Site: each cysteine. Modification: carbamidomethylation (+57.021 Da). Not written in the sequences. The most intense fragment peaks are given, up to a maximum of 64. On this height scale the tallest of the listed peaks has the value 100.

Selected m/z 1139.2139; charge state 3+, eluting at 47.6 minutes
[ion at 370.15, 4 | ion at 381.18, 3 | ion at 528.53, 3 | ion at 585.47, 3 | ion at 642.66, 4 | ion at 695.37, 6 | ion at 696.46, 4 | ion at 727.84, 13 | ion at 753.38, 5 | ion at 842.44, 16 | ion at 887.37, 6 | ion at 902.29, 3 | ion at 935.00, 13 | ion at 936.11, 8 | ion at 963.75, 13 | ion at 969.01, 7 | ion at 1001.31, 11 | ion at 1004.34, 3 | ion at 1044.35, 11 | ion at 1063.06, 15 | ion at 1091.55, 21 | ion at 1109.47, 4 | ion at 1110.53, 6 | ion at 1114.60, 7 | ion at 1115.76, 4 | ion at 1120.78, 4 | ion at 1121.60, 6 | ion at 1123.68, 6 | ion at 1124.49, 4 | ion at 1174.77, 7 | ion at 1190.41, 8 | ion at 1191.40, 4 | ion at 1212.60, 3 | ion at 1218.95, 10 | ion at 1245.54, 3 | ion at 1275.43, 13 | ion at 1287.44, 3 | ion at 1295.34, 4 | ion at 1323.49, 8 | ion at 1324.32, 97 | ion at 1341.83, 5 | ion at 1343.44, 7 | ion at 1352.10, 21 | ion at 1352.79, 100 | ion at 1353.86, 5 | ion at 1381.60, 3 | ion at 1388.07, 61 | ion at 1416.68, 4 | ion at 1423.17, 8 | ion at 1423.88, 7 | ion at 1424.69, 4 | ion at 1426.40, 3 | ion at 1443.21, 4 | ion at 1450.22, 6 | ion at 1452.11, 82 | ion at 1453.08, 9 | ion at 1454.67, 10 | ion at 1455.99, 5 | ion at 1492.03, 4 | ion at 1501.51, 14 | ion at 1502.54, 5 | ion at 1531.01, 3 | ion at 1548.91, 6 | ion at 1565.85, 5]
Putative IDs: no confident match
Observed mass: 3414.620 Da

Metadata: Species of origin: Mus musculus. Proteins were digested with trypsin. Recorded on LTQ Orbitrap Elite. The fragment scans are low resolution (about ±0.5 m/z).